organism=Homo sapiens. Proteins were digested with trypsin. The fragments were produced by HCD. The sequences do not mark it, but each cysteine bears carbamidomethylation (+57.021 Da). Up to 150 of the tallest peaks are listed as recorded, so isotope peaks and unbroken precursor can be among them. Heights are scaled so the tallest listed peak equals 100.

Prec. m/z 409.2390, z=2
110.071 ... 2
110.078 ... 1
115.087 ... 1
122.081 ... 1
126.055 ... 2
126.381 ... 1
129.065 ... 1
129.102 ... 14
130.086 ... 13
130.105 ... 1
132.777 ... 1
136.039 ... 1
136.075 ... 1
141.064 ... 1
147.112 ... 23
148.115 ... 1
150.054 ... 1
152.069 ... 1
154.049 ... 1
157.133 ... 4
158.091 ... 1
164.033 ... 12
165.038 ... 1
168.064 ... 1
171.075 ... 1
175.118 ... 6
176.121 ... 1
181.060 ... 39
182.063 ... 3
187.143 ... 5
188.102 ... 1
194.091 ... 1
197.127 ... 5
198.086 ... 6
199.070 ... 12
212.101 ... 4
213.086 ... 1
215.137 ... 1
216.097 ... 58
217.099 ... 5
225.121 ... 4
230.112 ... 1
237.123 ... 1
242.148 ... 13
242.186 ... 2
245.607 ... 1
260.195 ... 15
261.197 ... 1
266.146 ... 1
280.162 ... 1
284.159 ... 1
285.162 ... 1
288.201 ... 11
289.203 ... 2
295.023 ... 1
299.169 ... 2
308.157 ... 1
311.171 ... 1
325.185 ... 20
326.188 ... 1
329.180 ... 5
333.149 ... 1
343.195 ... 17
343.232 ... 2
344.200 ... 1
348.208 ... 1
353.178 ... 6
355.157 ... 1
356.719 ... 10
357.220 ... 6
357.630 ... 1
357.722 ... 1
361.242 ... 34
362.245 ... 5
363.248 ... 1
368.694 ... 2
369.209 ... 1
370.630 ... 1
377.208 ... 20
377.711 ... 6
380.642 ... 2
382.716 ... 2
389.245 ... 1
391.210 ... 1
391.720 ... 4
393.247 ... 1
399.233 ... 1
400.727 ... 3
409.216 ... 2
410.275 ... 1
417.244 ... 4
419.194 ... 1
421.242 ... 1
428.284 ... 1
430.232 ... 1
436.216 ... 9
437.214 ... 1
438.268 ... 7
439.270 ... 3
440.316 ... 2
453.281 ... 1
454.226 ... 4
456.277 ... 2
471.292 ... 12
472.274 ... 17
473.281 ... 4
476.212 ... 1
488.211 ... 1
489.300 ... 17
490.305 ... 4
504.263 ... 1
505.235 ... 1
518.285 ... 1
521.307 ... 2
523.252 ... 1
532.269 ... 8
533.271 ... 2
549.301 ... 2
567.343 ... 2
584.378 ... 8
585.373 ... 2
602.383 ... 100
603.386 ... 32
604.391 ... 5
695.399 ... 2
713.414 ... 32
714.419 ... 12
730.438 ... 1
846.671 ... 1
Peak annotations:
- 147.11: y1 +K
- 260.20: y2 +L
- 361.24: y3 +T
- 489.30: y4 +Q
- 602.38: y5 +L
- 730.44: y6 +Q
- 216.10: b2 +SQ
- 329.18: b3 +L
- 129.10: y1-H2O
- 130.09: y1-NH3
- 242.19: y2-H2O
- 343.23: y3-H2O
- 471.29: y4-H2O
- 472.27: y4-NH3
- 584.38: y5-H2O
- 713.41: y6-NH3
- 356.72: y6-H2O++
- 198.09: b2-H2O
- 199.07: b2-NH3
- 311.17: b3-H2O
- 188.10: a2
- 400.73: prec-NH3++
- 187.14: internal TL-CO
- 197.13: internal TL-H2O
- 212.10: internal QT-H2O
- 215.14: internal TL
- 230.11: internal QT
- 242.15: internal QL
- 325.19: internal LQT-H2O
- 343.20: internal LQT
- 456.28: internal LQTL
- 130.11: y1-H2O isotope
- 148.12: y1 isotope
- 217.10: b2 isotope
- 261.20: y2 isotope
- 326.19: internal LQT-H2O isotope
- 344.20: internal LQT isotope
- 357.22: y6-H2O++ isotope
- 357.72: y6-H2O++ 2nd isotope
- 362.25: y3 isotope
- 363.25: y3 2nd isotope
- 473.28: y4-NH3 isotope
- 490.31: y4 isotope
- 603.39: y5 isotope
- 604.39: y5 2nd isotope
- 714.42: y6-NH3 isotope
Possible peptides:
1. SQLQTLK [0.99]
PTMs: none
Elemental formula: C35H64N10O12
Calculated monoisotopic mass: 816.4705 Da
Precursor error: -8.6 ppm
Protein's organism: Homo sapiens
Residues the ladder does not order: none